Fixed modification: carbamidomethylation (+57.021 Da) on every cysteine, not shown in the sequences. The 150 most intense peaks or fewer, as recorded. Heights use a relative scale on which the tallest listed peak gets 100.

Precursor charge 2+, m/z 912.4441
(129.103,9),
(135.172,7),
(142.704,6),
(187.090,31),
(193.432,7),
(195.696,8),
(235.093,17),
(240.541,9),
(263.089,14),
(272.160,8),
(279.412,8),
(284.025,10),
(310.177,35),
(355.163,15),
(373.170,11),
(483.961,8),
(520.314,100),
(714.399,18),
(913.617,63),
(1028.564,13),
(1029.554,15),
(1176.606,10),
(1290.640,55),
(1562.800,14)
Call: MMTGIDFNSIGHPIYK 90%
Formula: C82H126N20O23S2; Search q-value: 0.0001; From protein: Myb-binding protein 1A-like protein (LOC113502868, A0A7E5WJ99); Position in protein: 241-256; Neutral mass: 1822.874 Da; Order not shown by the fragments: T3-I5, D6-F7, N8-I10, G11-H12, P13-I14, Y15-K16
Ion assignments: 129.103 [y1-H2O]; 235.093 [a2]; 263.089 [b2]; 272.160 [int. TGI]; 310.177 [y2]; 520.314 [y4]; 714.399 [y6]; 1028.564 [y9]; 1290.640 [y11]

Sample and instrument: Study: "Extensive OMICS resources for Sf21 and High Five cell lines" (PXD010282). The study covers Spodoptera frugiperda and Trichoplusia ni. Conditions of this sample: strain: High Five; material: cells; extract: tryptic peptides, high pH reversed-phase prefractionated; method: MaxQuant Andromeda peak list, HCD FTMS. The proteins were cleaved with trypsin. Fragments with a clear isotope pattern were recalculated as singly charged ions.